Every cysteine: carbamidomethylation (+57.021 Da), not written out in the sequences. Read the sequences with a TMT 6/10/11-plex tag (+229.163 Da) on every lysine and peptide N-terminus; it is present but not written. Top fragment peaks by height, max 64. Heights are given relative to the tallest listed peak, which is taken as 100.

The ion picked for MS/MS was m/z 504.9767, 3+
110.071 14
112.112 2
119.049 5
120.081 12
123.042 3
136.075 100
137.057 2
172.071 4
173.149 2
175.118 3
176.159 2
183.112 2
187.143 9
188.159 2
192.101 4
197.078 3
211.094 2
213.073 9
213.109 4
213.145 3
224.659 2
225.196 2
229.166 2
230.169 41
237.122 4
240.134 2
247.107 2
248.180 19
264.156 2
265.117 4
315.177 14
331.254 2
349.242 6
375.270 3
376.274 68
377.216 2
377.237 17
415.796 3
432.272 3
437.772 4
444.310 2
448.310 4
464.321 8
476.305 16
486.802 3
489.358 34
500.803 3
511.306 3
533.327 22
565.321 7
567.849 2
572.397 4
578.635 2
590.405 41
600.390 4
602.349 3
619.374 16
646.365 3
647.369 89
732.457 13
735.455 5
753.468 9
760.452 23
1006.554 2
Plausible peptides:
#1 FVGNIYTLK, 0.99
Mods: only the fixed ones
Calculated mass: 1511.9117 Da
Precursor error: -2.3 ppm
Explained intensity: 75%
Backbone bonds with an ion: 8 of 8
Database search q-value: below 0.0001
Source protein: Protein Wiz (Wiz, O88286)
Protein positions: 1622-1630
Measured neutral mass: 1511.908 Da
Order not fixed by the main ion series: none
Peaks accounted for:
| m/z | ion |
|---|---|
| 120.081 | immonium F |
| 136.075 | immonium Y |
| 172.071 | internal GN |
| 230.169 | intact tag |
| 237.122 | internal YT-CO |
| 247.107 | internal YT-H2O |
| 265.117 | internal YT |
| 349.242 | a1 |
| 376.274 | y1 |
| 377.237 | b1 |
| 448.310 | a2 |
| 476.305 | b2 |
| 489.358 | y2 |
| 533.327 | b3 |
| 572.397 | y3-H2O |
| 590.405 | y3 |
| 619.374 | a4 |
| 647.369 | b4 |
| 732.457 | a5 |
| 735.455 | y4-H2O |
| 753.468 | y4 |
| 760.452 | b5 |
| 1006.554 | b7-H2O |

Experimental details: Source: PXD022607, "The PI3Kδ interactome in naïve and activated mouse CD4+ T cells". The sample was taken from Mus musculus. Conditions of this sample: material: CD4+ T cell blasts; extract: streptavidin affinity purification; mixed: p110δ-AviTag vs control pull-down, unstimulated vs TCR-stimulated. Protease: trypsin. Instrument: Q Exactive Plus (fragmentation by HCD).